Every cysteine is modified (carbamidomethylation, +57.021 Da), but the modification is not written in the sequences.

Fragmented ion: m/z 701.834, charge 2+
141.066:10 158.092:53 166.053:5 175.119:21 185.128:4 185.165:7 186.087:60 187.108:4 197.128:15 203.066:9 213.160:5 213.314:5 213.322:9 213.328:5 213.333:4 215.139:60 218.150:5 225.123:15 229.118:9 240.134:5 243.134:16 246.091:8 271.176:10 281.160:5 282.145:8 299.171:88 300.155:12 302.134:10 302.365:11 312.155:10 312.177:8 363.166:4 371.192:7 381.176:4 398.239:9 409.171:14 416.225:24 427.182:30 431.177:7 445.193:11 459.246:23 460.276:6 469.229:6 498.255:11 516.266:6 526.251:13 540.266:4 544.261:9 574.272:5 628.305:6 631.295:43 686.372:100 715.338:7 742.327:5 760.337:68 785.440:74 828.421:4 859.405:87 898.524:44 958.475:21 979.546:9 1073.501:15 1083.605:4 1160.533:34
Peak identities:
y1 +R	175.12
y2 +H	312.18
y3 +F	459.25
y4 +D	574.27
y5 +G	631.30
y6 +E	760.34
y7 +V	859.41
y8 +V	958.48
y9 +D	1073.50
y10 +S	1160.53
b2 +EL	243.13
b4 +SD	445.19
b5 +V	544.26
y1-NH3	158.09
y6-H2O	742.33
y11-H2O++	628.31
b2-H2O	225.12
b3-H2O	312.16
b4-H2O	427.18
b5-H2O	526.25
a2	215.14
a5	516.27
int. SD	203.07
int. VE	229.12
int. SDV	302.13
Sequence: ELSDVVEGDFHR - very high
Modified residues: none | Formula: C60H91N17O22 | Theoretical neutral mass: 1401.6525 Da | Share of listed intensity explained: 49% | Bonds covered: 10 of 11 | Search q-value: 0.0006 | Order taken from the database: E1-L2

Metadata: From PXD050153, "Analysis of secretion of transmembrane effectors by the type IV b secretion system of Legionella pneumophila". Sample organism: Legionella pneumophila. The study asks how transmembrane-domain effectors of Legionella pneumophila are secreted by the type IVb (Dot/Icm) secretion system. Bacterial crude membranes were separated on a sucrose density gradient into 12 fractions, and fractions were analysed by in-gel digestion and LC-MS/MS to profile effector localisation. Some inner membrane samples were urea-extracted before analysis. Digest: trypsin. How were the spectra acquired? On Q Exactive, using HCD.